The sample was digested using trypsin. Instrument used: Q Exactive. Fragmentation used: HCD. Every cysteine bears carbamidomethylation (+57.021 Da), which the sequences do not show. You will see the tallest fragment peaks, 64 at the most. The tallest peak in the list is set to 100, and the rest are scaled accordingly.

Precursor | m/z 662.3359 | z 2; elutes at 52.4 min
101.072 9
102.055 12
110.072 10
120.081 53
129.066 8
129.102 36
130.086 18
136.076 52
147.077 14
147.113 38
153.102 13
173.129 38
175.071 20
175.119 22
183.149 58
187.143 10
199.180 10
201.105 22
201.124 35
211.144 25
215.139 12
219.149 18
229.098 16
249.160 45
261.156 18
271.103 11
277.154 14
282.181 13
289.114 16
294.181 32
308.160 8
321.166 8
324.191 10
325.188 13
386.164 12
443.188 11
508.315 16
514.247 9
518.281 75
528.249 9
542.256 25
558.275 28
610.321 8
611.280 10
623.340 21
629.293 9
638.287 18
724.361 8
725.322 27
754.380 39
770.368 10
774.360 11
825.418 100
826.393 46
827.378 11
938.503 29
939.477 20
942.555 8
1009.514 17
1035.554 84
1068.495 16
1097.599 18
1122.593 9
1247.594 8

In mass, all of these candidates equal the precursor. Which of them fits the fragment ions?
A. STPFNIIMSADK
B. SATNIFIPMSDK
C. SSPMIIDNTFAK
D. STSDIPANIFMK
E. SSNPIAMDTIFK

E, peptide SSNPIAMDTIFK.

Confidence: 99%
Annotated peaks: Imm-F 120.08 | y1-H2O 129.10 | y1-NH3 130.09 | a2 147.08 | y1 147.11 | b2 175.07 | internal-PI-CO 183.15 | internal-TI-CO 187.14 | internal-PI 211.14 | internal-TI 215.14 | b3-H2O 271.10 | y2-NH3 277.15 | internal-PIA 282.18 | b3 289.11 | y2 294.18 | internal-NPI 325.19 | b4 386.16 | y4 508.32 | y9++ 518.28 | internal-PIAMD 528.25 | y5 623.34 | internal-PIAMDT 629.29 | y6 754.38 | y7 825.42 | y8 938.50 | y9 1035.55